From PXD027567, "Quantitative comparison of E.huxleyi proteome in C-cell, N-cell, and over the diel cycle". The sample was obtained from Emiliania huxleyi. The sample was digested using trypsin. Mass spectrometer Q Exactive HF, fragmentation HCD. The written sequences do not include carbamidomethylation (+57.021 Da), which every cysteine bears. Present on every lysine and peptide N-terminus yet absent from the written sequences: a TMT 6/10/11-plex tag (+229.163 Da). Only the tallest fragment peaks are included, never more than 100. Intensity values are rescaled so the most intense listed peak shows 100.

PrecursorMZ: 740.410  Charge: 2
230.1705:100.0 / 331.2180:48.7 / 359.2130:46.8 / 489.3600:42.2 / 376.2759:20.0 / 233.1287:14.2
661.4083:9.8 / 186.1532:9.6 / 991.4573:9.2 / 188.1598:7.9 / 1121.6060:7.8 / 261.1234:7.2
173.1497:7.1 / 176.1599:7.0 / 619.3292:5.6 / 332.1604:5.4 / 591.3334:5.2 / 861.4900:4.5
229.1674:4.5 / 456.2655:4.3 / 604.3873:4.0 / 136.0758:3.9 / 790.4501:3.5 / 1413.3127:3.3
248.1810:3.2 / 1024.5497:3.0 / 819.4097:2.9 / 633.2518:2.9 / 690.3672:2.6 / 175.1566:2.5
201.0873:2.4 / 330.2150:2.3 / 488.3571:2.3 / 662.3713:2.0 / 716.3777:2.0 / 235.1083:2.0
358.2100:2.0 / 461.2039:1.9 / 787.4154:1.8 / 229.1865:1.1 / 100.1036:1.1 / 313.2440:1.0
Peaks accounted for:
- y1 +K, 376.2759
- y2 +L, 489.3600
- y3 +D, 604.3873
- y4 +G, 661.4083
- y5 +E, 790.4501
- y6 +A, 861.4900
- y7 +Y, 1024.5497
- y8 +P, 1121.6060
- b1 +E, 359.2130
- b2 +P, 456.2655
- b3 +Y, 619.3292
- b4 +A, 690.3672
- b5 +E, 819.4097
- b7 +GD, 991.4573
- a1, 331.2180
- a3, 591.3334
- a4, 662.3713
- internal-AE, 201.0873
- internal-PY-CO, 233.1287
- internal-YA, 235.1083
- internal-PY, 261.1234
- internal-PYA, 332.1604
- internal-PYAE, 461.2039
- internal-PYAEGD, 633.2518
- immonium Y, 136.0758
- tag ion, 230.1705
Hits:
1. EPYAEGDLK: 0.99
PTMs: only the fixed ones
Molecular formula: C61[13C]8H108N12[15N]2O21
Monoisotopic mass: 1478.8023 Da
Share of listed intensity explained: 86%
Order not shown by the fragments: none